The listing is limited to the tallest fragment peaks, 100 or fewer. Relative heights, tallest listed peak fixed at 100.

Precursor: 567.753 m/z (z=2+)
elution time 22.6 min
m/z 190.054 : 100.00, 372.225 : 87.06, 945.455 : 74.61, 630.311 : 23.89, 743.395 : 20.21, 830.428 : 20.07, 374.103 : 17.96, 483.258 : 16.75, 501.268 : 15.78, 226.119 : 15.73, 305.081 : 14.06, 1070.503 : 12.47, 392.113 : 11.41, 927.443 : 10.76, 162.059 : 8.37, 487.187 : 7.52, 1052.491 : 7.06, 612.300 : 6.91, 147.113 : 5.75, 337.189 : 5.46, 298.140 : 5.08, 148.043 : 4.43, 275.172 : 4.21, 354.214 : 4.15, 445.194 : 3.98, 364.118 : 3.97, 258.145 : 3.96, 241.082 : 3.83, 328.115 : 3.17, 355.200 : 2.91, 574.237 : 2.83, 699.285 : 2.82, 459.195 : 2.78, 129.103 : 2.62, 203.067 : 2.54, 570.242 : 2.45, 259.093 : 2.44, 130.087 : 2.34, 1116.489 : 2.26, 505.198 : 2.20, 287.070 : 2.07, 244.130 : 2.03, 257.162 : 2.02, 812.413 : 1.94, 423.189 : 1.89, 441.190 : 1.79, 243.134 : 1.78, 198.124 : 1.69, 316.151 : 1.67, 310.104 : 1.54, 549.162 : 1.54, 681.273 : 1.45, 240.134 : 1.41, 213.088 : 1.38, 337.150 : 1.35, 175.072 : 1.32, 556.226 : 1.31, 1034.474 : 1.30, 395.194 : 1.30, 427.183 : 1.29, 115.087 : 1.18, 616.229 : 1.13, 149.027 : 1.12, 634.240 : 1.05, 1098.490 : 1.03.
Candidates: {"(ac)-M(ox)DSLEEPQK": "toss-up", "(ac)-M(ox)DSIEEPQK": "toss-up"}
Mass alone cannot separate the I and L versions.
Peak labels for the first candidate:
y1-18 129.10
y1-17 130.09
y1 147.11
a1 162.06
internal-DS-28 175.07
b1 190.05
internal-PQ-28 198.12
internal-DS 203.07
internal-PQ 226.12
b2-64 241.08
internal-LE 243.13
y2-18 257.16
y2-17 258.15
internal-EE 259.09
y2 275.17
b2-18 287.07
internal-DSL-18 298.14
b2 305.08
internal-DSL 316.15
b3-64 328.12
y3-18 354.21
y3-17 355.20
a3 364.12
y3 372.23
b3-18 374.10
b3 392.11
internal-DSLE 445.19
y4-18 483.26
b4-18 487.19
y4 501.27
b4 505.20
b5-64 570.24
y5-18 612.30
b5-18 616.23
y5 630.31
b5 634.24
b6-64 699.29
y6 743.40
y7-18 812.41
y7 830.43
y8-18 927.44
y8 945.46

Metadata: HEK293T lysate in PTS buffer, TrypN digestion, SDB StageTip desalting; SCX HPLC (BioIEX) KCl gradient at pH 2.6, 1-min fractions; C18 nanoLC-MS/MS on Orbitrap Fusion Lumos, HCD top10. Sample details: run type: fraction series; organism: Homo sapiens; strain: HEK293T; material: cells; extract: TrypN digest, SCX salt gradient fractionation; fraction: SCX fraction 4. Digestion: trypsin. Data acquired on Orbitrap Fusion Lumos.